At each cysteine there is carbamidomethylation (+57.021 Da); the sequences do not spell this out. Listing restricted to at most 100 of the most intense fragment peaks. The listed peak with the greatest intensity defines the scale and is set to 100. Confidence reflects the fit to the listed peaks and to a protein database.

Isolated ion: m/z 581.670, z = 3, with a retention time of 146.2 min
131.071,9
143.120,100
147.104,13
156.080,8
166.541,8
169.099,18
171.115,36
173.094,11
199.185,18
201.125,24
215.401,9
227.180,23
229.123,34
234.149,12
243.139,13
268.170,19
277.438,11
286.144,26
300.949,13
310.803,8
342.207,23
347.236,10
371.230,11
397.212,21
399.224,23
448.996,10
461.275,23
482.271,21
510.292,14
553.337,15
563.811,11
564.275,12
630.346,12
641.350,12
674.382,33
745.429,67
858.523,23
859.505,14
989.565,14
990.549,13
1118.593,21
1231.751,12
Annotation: y2 +SK 234.15 | y3 +L 347.24 | y4 +N 461.28 | y6 +NV 674.38 | y7 +A 745.43 | y8 +L 858.52 | y9 +M 989.57 | y10 +E 1118.59 | b2 +GI 171.12 | b3 +D 286.14 | b4 +I 399.22 | a2 143.12 | int. II-CO 199.19 | int. LS 201.13 | int. II 227.18 | int. ID 229.12 | int. IE 243.14 | int. IDI 342.21
Best hit: GIDIIIEMLANVNLSK, 0.99
Calculated monoisotopic mass: 1741.9648 Da
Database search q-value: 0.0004

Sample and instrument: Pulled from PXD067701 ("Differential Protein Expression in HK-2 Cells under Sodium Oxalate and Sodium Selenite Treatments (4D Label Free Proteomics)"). The sample originates from Homo sapiens. Conditions of this sample: strain: HK-2; material: cells. The digestion used trypsin. How were the spectra acquired? On Q Exactive, using HCD.